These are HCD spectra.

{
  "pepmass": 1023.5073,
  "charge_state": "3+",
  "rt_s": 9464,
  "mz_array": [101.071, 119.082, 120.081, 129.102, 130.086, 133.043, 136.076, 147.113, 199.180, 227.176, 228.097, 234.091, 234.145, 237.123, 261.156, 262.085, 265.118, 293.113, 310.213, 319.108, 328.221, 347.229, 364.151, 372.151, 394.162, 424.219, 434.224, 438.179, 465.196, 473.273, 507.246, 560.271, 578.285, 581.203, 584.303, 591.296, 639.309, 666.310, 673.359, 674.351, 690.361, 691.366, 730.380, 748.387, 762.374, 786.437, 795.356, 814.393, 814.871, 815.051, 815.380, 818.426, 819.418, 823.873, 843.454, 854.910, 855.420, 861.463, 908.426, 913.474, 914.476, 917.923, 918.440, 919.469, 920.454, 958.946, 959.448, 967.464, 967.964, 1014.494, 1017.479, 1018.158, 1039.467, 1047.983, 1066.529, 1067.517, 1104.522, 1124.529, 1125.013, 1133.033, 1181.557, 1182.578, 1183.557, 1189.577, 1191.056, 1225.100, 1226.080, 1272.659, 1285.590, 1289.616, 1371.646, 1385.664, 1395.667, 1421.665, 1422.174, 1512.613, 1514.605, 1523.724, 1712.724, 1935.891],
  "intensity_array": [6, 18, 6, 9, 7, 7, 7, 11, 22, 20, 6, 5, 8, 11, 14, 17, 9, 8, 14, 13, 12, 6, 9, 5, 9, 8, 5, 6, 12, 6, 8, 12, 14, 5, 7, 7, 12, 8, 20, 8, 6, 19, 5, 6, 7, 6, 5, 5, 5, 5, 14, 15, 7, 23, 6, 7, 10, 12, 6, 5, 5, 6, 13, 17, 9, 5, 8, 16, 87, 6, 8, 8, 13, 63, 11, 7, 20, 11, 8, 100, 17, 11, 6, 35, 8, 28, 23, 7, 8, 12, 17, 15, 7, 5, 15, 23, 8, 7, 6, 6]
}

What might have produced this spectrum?
* LLTYEALGLC[+57.0215]PEGQGATLVDRGDNTYGGK, probability 0.99

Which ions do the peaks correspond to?
1133.033 = y22(2+); 967.964 = y19(2+); 1047.983 = y20(2+); 1189.577 = y23(2+); 1225.100 = y24(2+); 199.180 = a2; 1104.522 = y21(2+); 227.176 = b2; 673.359 = b6-H2O; 691.366 = b6; 1181.557 = y11; 967.464 = y9; 1422.174 = y27(2+)+i; 261.156 = y3; 310.213 = b3-H2O; 1039.467 = y20-NH3(2+); 465.196 = int(TYEA); 328.221 = b3; 1289.616 = y25(2+); 639.309 = y6; 861.463 = b8; 237.123 = int(TY-CO); 147.113 = y1; 1124.529 = y22-NH3(2+); 364.151 = int(YEA); 265.118 = int(TY); 129.102 = y1-H2O; 394.162 = int(TYE); 959.448 = y19-NH3(2+); 293.113 = int(YE); 507.246 = int(LTYE); 424.219 = y4; 762.374 = y15(2+); 133.043 = immonium C(cam); 854.910 = y17(2+); 130.086 = y1-NH3; 136.076 = immonium Y; 843.454 = b8-H2O; 786.437 = b7-H2O; 473.273 = b4-H2O; 101.071 = immonium Q; 372.151 = int(EGQG); 958.946 = y19-H2O(2+); 1421.665 = y27(2+)